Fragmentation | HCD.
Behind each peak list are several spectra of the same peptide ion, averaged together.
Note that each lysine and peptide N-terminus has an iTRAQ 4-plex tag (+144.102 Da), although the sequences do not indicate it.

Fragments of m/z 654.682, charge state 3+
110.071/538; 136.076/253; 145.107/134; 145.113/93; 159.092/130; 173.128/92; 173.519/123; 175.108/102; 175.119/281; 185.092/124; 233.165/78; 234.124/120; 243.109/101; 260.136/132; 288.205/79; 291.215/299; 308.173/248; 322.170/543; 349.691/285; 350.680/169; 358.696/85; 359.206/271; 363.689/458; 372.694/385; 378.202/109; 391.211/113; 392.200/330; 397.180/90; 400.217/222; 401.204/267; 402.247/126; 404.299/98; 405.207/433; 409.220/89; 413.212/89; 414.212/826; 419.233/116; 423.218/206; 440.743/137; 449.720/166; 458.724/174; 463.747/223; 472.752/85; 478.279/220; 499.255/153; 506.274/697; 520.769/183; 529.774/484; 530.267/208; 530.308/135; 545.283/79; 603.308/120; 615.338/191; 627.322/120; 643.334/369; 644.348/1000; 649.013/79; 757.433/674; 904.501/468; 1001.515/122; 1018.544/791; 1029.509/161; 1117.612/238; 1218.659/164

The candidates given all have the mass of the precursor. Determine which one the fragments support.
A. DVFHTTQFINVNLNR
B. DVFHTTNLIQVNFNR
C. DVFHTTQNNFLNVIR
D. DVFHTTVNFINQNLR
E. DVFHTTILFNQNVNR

Option D. b and y ions matched in the spectrum: 13 for A, 10 for B, 11 for C, 20 for D and 10 for E.

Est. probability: 99%
Peaks accounted for: 110.071 -> immonium H; 145.107 -> intact tag; 175.119 -> y1; 243.109 -> int NQ; 260.136 -> b1; 288.205 -> y2; 322.170 -> b4++; 359.206 -> b2; 363.689 -> b5-H2O++; 372.694 -> b5++; 402.247 -> y3; 414.212 -> b6-H2O++; 423.218 -> b6++; 463.747 -> b7-H2O++; 472.752 -> b7++; 478.279 -> a3; 506.274 -> b3; 520.769 -> b8-H2O++; 529.774 -> b8++; 530.267 -> b8++ 13C; 530.308 -> y4; 603.308 -> b9++; 615.338 -> a4; 627.322 -> y5-NH3; 643.334 -> b4; 644.348 -> y5; 649.013 -> prec-NH3+++; 757.433 -> y6; 904.501 -> y7; 1001.515 -> y8-NH3; 1018.544 -> y8; 1117.612 -> y9; 1218.659 -> y10